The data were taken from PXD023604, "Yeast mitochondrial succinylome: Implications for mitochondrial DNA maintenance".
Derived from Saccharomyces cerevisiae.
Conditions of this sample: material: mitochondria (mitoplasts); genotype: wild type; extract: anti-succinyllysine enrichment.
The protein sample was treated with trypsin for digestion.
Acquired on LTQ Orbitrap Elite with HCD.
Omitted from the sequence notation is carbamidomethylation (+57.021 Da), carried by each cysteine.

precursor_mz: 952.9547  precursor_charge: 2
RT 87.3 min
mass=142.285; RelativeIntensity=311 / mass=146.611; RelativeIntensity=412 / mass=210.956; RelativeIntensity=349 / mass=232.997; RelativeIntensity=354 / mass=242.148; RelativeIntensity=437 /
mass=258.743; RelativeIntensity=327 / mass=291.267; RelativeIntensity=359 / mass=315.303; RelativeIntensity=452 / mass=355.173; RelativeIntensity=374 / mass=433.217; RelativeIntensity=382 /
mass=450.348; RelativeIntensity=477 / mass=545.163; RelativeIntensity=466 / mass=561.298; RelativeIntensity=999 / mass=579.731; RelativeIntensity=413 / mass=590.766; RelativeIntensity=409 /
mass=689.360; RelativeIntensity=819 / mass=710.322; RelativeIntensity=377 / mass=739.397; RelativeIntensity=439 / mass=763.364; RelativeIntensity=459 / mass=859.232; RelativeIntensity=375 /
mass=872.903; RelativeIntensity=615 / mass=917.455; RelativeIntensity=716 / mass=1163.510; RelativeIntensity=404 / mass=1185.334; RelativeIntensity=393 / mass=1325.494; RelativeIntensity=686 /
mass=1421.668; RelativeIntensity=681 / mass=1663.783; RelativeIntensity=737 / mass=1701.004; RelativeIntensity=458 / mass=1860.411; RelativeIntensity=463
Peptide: IQNQDEM(+15.99)LK(+100.02)QGTLDR [0.40]
Annotated peaks: {"b2": 242.148, "y5": 561.298, "y6": 689.360, "b6-H2O": 710.322, "y7": 917.455, "y11": 1421.668, "y13": 1663.783}